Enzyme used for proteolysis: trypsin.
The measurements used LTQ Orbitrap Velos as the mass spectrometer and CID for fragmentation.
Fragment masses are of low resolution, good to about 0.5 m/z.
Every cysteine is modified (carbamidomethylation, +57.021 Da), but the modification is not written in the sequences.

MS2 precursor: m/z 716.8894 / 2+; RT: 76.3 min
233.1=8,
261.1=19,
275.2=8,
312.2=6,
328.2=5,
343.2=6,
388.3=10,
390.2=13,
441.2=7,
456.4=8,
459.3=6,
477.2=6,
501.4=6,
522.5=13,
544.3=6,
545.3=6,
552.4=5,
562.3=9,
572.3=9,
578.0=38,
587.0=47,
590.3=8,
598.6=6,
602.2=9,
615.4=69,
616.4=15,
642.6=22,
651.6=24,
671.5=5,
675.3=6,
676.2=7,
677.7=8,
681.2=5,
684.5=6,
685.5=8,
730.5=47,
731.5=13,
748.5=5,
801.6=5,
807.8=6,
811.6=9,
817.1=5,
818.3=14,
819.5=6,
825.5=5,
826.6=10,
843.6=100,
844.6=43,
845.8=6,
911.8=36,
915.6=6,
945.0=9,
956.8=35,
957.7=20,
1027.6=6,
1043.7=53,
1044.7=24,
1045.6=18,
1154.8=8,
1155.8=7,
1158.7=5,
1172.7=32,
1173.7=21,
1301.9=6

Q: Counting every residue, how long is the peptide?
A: The peptide is 12 residues long.

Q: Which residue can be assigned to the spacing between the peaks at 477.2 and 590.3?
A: That is a gap of 113.1, so it matches leucine or isoleucine (L/I) (residue mass 113.1).

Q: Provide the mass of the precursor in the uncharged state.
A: 1431.764 Da, i.e. (m/z − 1.00728) × 2.

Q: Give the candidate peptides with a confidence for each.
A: MEESLLDNIIKK
Estimated confidence: firm
Could also be: none close

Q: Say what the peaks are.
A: a2+ 233.1 | b2+ 261.1 | y2+ 275.2 | y3+ 388.3 | b3+ 390.2 | b4-H2O+ 459.3 | b4+ 477.2 | y4+ 501.4 | y9++ 522.5 | a5+ 562.3 | b5-H2O+ 572.3 | y10-H2O++ 578.0 | y10++ 587.0 | b5+ 590.3 | y5+ 615.4 | y5+ isotope 616.4 | y11-H2O++ 642.6 | y11++ 651.6 | a6+ 675.3 | b6-H2O+ 685.5 | y6+ 730.5 | y6+ isotope 731.5 | b7+ 818.3 | b7+ isotope 819.5 | y7-H2O+ 825.5 | y7-NH3+ 826.6 | y7+ 843.6 | y7+ isotope 844.6 | y8+ 956.8 | y8+ isotope 957.7 | b9-H2O+ 1027.6 | y9+ 1043.7 | y9+ isotope 1044.7 | b10+ 1158.7 | y10+ 1172.7 | y10+ isotope 1173.7